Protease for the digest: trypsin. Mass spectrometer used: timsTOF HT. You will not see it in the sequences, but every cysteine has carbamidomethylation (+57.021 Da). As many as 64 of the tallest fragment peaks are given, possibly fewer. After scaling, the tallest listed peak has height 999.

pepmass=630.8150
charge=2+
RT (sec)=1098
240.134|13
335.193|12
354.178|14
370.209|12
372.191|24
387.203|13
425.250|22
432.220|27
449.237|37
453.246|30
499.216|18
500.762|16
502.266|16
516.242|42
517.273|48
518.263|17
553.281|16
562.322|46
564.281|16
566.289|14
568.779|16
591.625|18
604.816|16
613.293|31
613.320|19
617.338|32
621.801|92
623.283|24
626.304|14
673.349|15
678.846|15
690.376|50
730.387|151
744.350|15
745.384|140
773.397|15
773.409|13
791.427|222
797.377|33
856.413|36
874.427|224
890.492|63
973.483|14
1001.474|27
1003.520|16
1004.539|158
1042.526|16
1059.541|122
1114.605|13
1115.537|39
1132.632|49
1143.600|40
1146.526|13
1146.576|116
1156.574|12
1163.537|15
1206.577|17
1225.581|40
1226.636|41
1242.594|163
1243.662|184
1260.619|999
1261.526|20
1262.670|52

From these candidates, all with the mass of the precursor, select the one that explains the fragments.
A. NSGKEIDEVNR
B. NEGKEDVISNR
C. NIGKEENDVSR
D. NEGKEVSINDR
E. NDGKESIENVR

NSGKEIDEVNR, candidate A.

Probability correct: 99%
Ions assigned: 387.203 (b4); 499.216 (b5-NH3); 516.242 (b5); 517.273 (y4); 744.350 (b7); 745.384 (y6); 856.413 (y7-H2O); 874.427 (y7); 1042.526 (y9-NH3); 1059.541 (y9); 1146.576 (y10); 1260.619 (precursor)
Looks chimeric with: EKNVTQINTSK, charge 2, m/z 631.34; its peaks: 335.193 (y3); 372.191 (b3); 449.237 (y4); 562.322 (y5); 690.376 (y6); 791.427 (y7); 890.492 (y8); 1004.539 (y9); 1132.632 (y10)